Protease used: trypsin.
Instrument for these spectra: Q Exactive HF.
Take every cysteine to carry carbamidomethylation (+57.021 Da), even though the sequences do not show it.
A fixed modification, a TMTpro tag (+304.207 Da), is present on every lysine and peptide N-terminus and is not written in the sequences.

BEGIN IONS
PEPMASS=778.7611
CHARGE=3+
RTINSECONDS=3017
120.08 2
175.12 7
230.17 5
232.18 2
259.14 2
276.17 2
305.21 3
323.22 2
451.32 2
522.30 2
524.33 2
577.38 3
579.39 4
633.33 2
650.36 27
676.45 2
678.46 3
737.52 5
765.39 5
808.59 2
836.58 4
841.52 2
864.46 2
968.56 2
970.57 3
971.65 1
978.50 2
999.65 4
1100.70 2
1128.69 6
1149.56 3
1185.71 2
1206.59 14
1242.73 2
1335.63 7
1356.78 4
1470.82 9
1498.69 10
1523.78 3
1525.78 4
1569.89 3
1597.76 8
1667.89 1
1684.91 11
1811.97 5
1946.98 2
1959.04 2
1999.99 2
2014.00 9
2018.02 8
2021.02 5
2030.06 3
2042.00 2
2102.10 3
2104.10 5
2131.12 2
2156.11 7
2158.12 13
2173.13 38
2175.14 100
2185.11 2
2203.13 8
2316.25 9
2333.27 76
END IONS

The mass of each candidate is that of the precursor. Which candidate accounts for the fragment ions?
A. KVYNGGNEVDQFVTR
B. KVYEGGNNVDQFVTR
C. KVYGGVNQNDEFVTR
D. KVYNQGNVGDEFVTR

Option B. b and y ions with a match: 15 for A, 22 for B, 9 for C and 9 for D.

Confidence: very high, 99%
Peaks accounted for:
m/z 175.12: y1
m/z 276.17: y2
m/z 522.30: y4
m/z 650.36: y5
m/z 765.39: y6
m/z 864.46: y7
m/z 978.50: y8
m/z 1149.56: y10
m/z 1206.59: y11
m/z 1335.63: y12
m/z 1498.69: y13
m/z 1597.76: y14
m/z 737.52: b1
m/z 836.58: b2
m/z 999.65: b3
m/z 1128.69: b4
m/z 1185.71: b5
m/z 1242.73: b6
m/z 1356.78: b7
m/z 1470.82: b8
m/z 1569.89: b9
m/z 1684.91: b10
m/z 259.14: y2-NH3
m/z 633.33: y5-NH3
m/z 1667.89: b10-NH3
m/z 808.59: a2
m/z 971.65: a3
m/z 1100.70: a4
m/z 120.08: imm(F)
m/z 305.21: intact tag